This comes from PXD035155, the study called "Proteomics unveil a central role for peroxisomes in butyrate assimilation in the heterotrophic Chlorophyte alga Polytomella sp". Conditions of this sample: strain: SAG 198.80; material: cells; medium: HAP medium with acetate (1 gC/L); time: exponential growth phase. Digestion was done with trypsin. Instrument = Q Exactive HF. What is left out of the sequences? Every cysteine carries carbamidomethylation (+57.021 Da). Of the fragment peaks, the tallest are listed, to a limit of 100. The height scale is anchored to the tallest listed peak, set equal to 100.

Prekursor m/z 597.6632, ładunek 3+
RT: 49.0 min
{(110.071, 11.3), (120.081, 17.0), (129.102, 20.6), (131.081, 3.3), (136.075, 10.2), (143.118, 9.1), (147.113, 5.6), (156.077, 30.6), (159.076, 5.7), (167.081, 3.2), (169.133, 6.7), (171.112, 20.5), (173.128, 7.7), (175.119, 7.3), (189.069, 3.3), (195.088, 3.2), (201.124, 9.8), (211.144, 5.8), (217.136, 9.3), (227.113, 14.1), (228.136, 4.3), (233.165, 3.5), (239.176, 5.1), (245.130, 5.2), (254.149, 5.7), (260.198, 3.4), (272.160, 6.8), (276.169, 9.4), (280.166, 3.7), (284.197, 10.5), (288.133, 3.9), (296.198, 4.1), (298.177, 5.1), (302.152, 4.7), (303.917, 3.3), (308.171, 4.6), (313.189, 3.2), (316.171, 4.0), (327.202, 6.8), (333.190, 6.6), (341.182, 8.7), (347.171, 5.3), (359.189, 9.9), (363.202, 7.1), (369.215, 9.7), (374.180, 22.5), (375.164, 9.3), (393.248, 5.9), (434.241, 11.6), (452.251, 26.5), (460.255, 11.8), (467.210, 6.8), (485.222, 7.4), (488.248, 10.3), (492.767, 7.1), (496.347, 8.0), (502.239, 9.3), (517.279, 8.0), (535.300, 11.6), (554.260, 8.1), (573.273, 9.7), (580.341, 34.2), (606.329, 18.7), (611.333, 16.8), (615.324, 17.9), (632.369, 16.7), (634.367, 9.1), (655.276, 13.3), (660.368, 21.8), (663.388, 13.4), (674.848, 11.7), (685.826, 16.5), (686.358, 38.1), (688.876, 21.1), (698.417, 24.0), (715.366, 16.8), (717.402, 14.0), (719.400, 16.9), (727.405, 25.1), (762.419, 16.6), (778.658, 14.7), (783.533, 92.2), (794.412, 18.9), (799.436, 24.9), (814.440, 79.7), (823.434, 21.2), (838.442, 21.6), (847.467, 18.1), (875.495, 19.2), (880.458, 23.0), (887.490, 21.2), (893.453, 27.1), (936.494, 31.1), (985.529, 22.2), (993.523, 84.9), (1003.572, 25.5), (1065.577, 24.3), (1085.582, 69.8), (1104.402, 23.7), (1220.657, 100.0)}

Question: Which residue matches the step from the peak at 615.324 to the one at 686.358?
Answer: Difference 71.034, in line with alanine (A) (residue mass 71.037).

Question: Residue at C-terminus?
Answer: Histidine, H.

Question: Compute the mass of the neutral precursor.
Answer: From (m/z − 1.00728) × 3 we get 1789.968 Da.

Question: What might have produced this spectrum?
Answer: VAIMGVGGLGHLAIQFAH [0.99]

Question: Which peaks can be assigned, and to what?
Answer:
m/z 156.077: y1
m/z 227.113: y2
m/z 374.180: y3
m/z 502.239: y4
m/z 615.324: y5
m/z 308.171: y5++
m/z 686.358: y6
m/z 799.436: y7
m/z 936.494: y8
m/z 993.523: y9
m/z 1220.657: y12
m/z 660.368: y13++
m/z 688.876: y14++
m/z 171.112: b2
m/z 284.197: b3
m/z 485.222: y4-NH3
m/z 143.118: a2
m/z 228.136: int(GGL)
m/z 302.152: int(IMG)
m/z 313.189: int(AIQ)
m/z 316.171: int(AIM)
m/z 327.202: int(VGGL)
m/z 347.171: int(QFA)
m/z 460.255: int(AIQF)
m/z 110.071: immonium H
m/z 120.081: immonium F

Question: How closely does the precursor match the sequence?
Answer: With a calculated m/z of 597.6627, the error comes to +0.9 ppm.

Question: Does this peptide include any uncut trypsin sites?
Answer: Count: 0.

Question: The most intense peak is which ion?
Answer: The peak at m/z 1220.657 comes from y12, that is, the last 12 residues (GGLGHLAIQFAH), charge 1+.